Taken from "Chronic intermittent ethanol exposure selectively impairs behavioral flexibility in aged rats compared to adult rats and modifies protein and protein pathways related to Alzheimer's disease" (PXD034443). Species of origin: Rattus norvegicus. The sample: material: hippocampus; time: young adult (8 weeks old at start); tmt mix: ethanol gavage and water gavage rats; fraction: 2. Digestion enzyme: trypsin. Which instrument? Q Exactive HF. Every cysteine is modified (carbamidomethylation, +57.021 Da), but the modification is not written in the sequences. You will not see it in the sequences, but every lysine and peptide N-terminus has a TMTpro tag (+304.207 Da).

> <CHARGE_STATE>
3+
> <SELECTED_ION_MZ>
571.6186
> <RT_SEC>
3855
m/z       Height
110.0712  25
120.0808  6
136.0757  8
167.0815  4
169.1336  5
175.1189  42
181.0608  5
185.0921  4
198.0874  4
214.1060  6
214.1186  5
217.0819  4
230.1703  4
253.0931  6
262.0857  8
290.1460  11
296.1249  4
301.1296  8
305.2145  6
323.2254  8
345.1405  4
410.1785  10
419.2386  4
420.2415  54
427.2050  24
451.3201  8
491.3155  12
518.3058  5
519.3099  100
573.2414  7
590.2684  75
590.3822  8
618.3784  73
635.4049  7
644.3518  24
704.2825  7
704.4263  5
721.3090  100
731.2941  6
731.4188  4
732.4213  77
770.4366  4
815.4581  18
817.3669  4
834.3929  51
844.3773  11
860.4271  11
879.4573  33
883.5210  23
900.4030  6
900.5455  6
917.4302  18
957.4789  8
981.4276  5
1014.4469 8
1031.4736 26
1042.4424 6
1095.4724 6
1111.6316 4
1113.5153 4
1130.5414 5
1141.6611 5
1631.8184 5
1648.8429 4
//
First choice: DVVNM[Oxidation]LMYHDR [0.99]
Theoretical neutral mass: 1711.8347 Da; Precursor mass error: -0.4 ppm; Share of listed intensity explained: 80%; Bonds covered: 10 of 10; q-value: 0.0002; Source protein: Glycogen phosphorylase, brain form (Pygb, P53534); Position in protein: 761-771; Order not shown by the fragments: none
Interpreted peaks:
110.0712 H immonium
136.0757 Y immonium
175.1189 y1
214.1060 y3(2+)
214.1186 int. VN
253.0931 int. HD
262.0857 int. NM[Oxidation]
290.1460 y2
301.1296 int. YH
305.2145 intact tag
410.1785 y3-NH3
420.2415 b1
427.2050 y3
491.3155 a2
519.3099 b2
573.2414 y4-NH3
590.2684 y4
590.3822 a3
618.3784 b3
704.2825 y5-NH3
704.4263 a4
721.3090 y5
732.4213 b4
815.4581 b5-CH4SO
817.3669 y6-NH3
834.3929 y6
879.4573 b5
917.4302 y7-CH4SO
981.4276 y7
1031.4736 y8-CH4SO
1095.4724 y8
1130.5414 y9-CH4SO